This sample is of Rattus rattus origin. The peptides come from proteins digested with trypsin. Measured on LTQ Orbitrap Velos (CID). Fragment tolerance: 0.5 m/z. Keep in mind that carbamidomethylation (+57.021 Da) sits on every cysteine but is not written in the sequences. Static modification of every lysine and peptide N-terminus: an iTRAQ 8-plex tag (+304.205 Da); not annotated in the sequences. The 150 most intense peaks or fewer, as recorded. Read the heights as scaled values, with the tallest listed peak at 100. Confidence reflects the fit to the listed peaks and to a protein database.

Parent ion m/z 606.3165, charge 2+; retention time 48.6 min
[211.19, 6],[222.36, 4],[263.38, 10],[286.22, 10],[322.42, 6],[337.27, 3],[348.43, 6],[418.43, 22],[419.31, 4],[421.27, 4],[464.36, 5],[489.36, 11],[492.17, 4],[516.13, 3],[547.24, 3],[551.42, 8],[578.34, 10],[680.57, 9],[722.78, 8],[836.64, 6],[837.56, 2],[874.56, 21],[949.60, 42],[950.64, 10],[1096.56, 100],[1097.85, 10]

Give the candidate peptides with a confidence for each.
ICEELFP 99%

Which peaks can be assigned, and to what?
263.38 [y(2)] | 418.43 [b(1)] | 578.34 [b(2)] | 836.64 [b(4)] | 949.60 [b(5)] | 1096.56 [b(6)] | 419.31 [b(1) iso1] | 837.56 [b(4) iso1] | 950.64 [b(5) iso1]

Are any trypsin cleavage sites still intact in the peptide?
Zero missed sites.